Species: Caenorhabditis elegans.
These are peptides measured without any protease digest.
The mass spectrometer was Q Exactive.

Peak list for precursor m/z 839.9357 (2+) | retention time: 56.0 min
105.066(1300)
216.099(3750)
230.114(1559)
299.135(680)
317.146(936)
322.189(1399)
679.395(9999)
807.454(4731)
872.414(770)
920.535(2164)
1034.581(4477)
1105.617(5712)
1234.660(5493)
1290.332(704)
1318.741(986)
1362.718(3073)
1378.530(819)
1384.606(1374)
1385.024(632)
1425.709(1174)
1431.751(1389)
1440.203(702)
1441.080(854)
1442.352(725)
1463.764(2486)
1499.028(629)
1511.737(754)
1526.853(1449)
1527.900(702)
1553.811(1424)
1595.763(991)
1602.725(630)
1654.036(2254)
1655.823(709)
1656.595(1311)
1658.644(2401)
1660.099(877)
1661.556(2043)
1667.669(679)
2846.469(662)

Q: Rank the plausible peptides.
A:
1. SQTQEANIQPFIRF (secure)

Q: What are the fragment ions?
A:
y2	322.189
y5	679.395
y6	807.454
y7	920.535
y8	1034.581
y9	1105.617
y10	1234.660
y11	1362.718
y12	1463.764
b2	216.099
b3	317.146
b8	872.414
b3-H2O	299.135
internal-QT	230.114

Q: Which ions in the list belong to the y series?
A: y2, y5, y6, y7, y8, y9, y10, y11 and y12.

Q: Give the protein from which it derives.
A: Neuropeptide-Like Protein (nlp-51, Q22746), residues 30 to 43.

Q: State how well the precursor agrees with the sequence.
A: Theoretical m/z = 839.9310, thus error = +5.6 ppm.

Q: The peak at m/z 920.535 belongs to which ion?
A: Peak at m/z 920.535, assigned y7: the last 7 residues (IQPFIRF), charge 1+.